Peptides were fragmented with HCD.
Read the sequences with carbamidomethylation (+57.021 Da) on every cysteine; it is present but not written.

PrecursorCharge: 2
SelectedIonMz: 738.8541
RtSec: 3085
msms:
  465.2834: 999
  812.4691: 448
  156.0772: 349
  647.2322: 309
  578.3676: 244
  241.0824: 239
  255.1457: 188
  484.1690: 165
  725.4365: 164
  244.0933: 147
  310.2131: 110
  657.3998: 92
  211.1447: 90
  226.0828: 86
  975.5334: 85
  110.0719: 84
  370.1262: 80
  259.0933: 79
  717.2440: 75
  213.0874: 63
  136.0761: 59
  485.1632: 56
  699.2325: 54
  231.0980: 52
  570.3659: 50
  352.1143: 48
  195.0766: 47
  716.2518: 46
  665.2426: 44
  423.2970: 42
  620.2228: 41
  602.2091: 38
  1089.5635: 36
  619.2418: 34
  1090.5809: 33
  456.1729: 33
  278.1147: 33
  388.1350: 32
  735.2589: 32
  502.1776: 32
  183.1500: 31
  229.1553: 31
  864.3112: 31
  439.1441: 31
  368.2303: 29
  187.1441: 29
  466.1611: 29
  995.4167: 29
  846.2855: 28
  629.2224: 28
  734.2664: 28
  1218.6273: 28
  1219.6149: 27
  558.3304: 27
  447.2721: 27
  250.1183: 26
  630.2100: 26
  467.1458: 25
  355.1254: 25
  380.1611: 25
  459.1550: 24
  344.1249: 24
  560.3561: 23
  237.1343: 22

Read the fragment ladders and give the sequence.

With m/z 738.8541 and charge 2+, the precursor has a neutral mass of 1475.694 Da.

y-ion ladder, read starting at the C-terminus, from H2O plus a proton (19.018):
y1 156.0772: +137.0594 = H
y2 255.1457: +99.0685 = V
y3 368.2303: +113.0846 = L/I
y4 465.2834: +97.0531 = P
y5 578.3676: +113.0842 = L/I
y6 725.4365: +147.0689 = F
y7 812.4691: +87.0326 = S
y8 975.5334: +163.0643 = Y
y10 1218.6273: +243.0939 = a gap that may be D + Q, or E + N, or G + W (this step gives no order)
Last y ion to MH+: 258.07 = a gap consistent with E + E

The b ions, taken from the N-terminus, build up from a proton (1.007):
b2 259.0933: +258.0860 = a gap consistent with E + E
b3 388.1350: +129.0417 = E
b4 502.1776: +114.0426 = N
b5 665.2426: +163.0650 = Y

From these steps alone: [258.0860 Da]ENYSFLPLVH. Read L as L or I.

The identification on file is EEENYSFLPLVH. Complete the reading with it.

Gap 258.0860 -> EE (258.085)
Total: 1475.693 Da calculated, 1475.694 Da from the precursor.

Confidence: 99%
Explained peaks: 110.0719 is Imm-H; 136.0761 is Imm-Y; 156.0772 is y1+; 183.1500 is int LP-CO; 211.1447 is int LP; 226.0828 is int EN-H2O; 231.0980 is a2+; 237.1343 is y2-H2O+; 241.0824 is b2-H2O+; 244.0933 is int EN; 250.1183 is int NY-CO; 255.1457 is y2+; 259.0933 is b2+; 278.1147 is int NY; 310.2131 is int PLV; 368.2303 is y3+; 370.1262 is b3-H2O+; 388.1350 is b3+; 423.2970 is int LPLV; 447.2721 is y4-H2O+; 465.2834 is y4+; 484.1690 is b4-H2O+; 502.1776 is b4+; 578.3676 is y5+; 647.2322 is b5-H2O+; 665.2426 is b5+; 725.4365 is y6+; 734.2664 is b6-H2O+; 812.4691 is y7+; 975.5334 is y8+; 1218.6273 is y10+